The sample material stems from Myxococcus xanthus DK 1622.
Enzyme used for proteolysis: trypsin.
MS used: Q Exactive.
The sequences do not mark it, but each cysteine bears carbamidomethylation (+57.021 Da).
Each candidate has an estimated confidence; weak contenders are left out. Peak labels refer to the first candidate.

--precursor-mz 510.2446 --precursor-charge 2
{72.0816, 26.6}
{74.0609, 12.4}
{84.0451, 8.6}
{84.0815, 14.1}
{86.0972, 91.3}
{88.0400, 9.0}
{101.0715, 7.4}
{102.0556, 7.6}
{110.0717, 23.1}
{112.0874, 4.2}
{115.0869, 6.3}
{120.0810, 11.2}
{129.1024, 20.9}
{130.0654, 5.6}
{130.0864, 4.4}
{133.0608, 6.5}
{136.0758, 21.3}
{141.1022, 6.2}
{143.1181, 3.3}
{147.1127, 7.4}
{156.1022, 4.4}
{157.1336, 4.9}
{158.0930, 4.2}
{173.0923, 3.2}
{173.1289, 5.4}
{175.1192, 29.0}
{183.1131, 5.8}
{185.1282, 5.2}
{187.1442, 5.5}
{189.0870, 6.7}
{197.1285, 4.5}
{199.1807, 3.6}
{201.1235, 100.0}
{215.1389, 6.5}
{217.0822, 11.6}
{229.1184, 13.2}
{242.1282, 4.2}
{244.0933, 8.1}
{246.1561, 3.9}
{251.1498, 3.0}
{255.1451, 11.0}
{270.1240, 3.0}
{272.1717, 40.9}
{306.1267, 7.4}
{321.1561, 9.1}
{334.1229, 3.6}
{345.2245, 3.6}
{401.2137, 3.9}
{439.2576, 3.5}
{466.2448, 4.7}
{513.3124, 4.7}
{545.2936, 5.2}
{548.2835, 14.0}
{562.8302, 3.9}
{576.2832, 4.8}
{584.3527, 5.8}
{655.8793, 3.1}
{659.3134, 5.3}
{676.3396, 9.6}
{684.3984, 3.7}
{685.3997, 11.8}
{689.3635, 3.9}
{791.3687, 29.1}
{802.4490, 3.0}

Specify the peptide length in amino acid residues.
Length: 8 residues.

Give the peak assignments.
- 175.1192: y1
- 272.1717: y2
- 401.2137: y3
- 548.2835: y4
- 676.3396: y5
- 791.3687: y6
- 229.1184: b2
- 158.0930: y1-NH3
- 255.1451: y2-NH3
- 659.3134: y5-NH3
- 88.0400: a1
- 201.1235: a2
- 244.0933: internal DQ
- 84.0451: imm(E-H2O)
- 86.0972: imm(L/I)
- 101.0715: imm(Q)
- 102.0556: imm(E)
- 112.0874: imm(R-NH3)
- 120.0810: imm(F)

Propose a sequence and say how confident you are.
DIDQFEPR, probability 99%

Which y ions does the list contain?
y1, y2, y3, y4, y5 and y6.

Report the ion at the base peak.
m/z 201.1235 = a2; the first 2 residues (DI), charge 1+, minus CO.

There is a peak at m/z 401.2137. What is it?
The ion y3 accounts for m/z 401.2137: the last 3 residues (EPR), charge 1+.